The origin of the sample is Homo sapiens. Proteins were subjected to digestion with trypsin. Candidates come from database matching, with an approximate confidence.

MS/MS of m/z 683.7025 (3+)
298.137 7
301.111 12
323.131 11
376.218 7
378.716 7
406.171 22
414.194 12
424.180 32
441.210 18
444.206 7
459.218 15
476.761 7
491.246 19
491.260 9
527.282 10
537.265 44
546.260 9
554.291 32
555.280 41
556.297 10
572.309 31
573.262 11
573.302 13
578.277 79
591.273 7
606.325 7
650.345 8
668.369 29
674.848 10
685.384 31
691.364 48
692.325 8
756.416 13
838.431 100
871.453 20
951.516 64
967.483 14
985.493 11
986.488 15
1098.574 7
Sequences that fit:
1. (+57.02)-QATTIIADNIIFLSDQTK (0.70)
2. something unlisted (0.30)
Measured neutral mass: 2048.086 Da
Assignments: 376.218 -> y3 +QTK | 491.246 -> y4 +D | 578.277 -> y5 +S | 691.364 -> y6 +L | 838.431 -> y7 +F | 951.516 -> y8 +I | 459.218 -> b4 | 572.309 -> b5 +I | 685.384 -> b6 +I | 756.416 -> b7 +A | 871.453 -> b8 +D | 985.493 -> b9 +N | 1098.574 -> b10 +I | 441.210 -> b4-H2O | 554.291 -> b5-H2O | 555.280 -> b5-NH3 | 668.369 -> b6-NH3 | 967.483 -> b9-H2O | 301.111 -> internal-ADN | 444.206 -> internal-LSDQ